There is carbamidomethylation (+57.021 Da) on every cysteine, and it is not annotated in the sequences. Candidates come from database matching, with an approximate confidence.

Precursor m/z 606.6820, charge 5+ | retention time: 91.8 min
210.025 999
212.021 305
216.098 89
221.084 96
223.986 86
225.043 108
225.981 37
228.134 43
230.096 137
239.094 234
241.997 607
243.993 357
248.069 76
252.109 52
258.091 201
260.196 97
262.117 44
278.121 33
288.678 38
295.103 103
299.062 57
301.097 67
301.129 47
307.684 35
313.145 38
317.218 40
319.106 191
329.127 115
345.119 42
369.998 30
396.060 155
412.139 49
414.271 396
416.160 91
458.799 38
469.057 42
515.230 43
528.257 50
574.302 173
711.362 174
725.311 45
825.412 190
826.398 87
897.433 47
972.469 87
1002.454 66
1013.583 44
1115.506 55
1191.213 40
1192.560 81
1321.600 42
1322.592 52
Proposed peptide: APCSAVGHGGIYHSQSVEGYFNHCPGLK
Reliability: strong
Lower-ranked matches: nothing close
Modified residues: only the fixed ones; Formula: C132H193N39O40S2; Calculated mass: 3028.3708 Da; Backbone bonds with an ion: 11 of 27; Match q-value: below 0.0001; Protein: 3-methyl-2-oxobutanoate dehydrogenase (2-methylpropanoyl-transferring) (LtaPh_3501600, A0A640KSL7); Residues: 160-187; Protein's organism: Leishmania tarentolae; Precursor neutral mass: 3028.374 Da; Residues whose order the peaks leave open: A1-C3, A5-V17, G19-Y20, L27-K28
Interpreted peaks:
| m/z | ion |
|---|---|
| 228.13 | int AVG |
| 252.11 | int GHG |
| 260.20 | y2 |
| 301.10 | int CSA-H2O |
| 301.13 | a3 |
| 317.22 | y3 |
| 319.11 | int CSA |
| 329.13 | b3 |
| 412.14 | int NHC |
| 414.27 | y4 |
| 416.16 | b4 |
| 515.23 | int PCSAV |
| 574.30 | y5 |
| 711.36 | y6 |
| 825.41 | y7 |
| 972.47 | y8 |
| 1192.56 | y10 |
| 1321.60 | y11 |
| 1322.59 | y11 13C |

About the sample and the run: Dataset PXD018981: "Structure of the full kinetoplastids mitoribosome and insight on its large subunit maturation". Organisms in this study: Leishmania tarentolae and Trypanosoma cruzi cruzi. The proteins had been digested by trypsin. Mass spectrometer: Q Exactive. Fragmentation method: HCD.